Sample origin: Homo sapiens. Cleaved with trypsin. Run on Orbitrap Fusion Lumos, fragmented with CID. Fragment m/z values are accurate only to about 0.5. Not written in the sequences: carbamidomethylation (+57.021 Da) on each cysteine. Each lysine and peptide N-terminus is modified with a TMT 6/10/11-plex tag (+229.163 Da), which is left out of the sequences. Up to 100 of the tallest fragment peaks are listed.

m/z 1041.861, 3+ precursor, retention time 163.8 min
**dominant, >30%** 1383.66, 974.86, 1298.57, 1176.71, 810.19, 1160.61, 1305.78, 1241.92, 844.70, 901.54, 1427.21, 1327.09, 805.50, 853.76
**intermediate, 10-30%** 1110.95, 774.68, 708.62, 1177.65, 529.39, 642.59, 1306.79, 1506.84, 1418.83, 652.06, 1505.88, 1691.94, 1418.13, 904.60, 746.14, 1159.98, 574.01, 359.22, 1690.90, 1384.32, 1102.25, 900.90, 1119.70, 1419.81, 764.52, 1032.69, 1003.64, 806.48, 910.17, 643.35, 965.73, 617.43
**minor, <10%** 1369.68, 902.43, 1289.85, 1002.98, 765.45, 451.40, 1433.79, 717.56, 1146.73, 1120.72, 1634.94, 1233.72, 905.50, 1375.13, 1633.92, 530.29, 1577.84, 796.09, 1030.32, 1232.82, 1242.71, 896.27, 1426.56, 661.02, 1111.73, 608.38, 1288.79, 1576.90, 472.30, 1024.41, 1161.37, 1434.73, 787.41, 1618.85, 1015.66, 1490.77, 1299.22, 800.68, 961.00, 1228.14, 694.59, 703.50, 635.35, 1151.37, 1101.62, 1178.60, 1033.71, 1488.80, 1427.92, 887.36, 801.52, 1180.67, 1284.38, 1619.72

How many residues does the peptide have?
Length: 27 residues.

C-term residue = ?
The residue is arginine (R).

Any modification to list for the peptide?
The answer is no.

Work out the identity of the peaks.
529.39 → y5
642.59 → y6 +L
805.50 → y7 +Y
904.60 → y8 +V
1032.69 → y9 +Q
1119.70 → y10 +S
1176.71 → y11 +G
1305.78 → y12 +E
1418.83 → y13 +L
1505.88 → y14 +S
1576.90 → y15 +A
1633.92 → y16 +G
1690.90 → y17 +G
1180.67 → y23++
635.35 → b3 +ELY
764.52 → b4 +E
901.54 → b5 +H
451.40 → b5++
1146.73 → b7 +MN
574.01 → b7++
1233.72 → b8 +S
661.02 → b9++ +S
1433.79 → b10 +L
717.56 → b10++
1490.77 → b11 +G
746.14 → b11++
774.68 → b12++ +G
1618.85 → b13 +A
810.19 → b13++
853.76 → b14++ +S
910.17 → b15++ +L
974.86 → b16++ +E
1002.98 → b17++ +G
1110.95 → b19++ +SQ
1159.98 → b20++ +V
1241.92 → b21++ +Y
1298.57 → b22++ +L
1015.66 → y9-NH3
1288.79 → y12-NH3
1488.80 → y14-NH3
844.70 → b14-H2O++
965.73 → b16-H2O++
359.22 → y3 or b1
617.43 → b3-H2O or b8++
1327.09 → y25++ or b23++
1383.66 → y26++ or b24++
530.29 → y5 isotope
765.45 → b4 isotope
806.48 → y7 isotope
902.43 → b5 isotope
905.50 → y8 isotope
1033.71 → y9 isotope
1120.72 → y10 isotope
1177.65 → y11 isotope
1306.79 → y12 isotope
1419.81 → y13 isotope
1434.73 → b10 isotope
1577.84 → y15 isotope
1619.72 → b13 isotope
1634.94 → y16 isotope
1691.94 → y17 isotope

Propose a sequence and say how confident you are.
{"ELYEHMNSSLGGASLEGSQVYLGLSPR": "99%"}

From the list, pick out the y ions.
y5, y6, y7, y8, y9, y10, y11, y12, y13, y14, y15, y16, y17 and y23.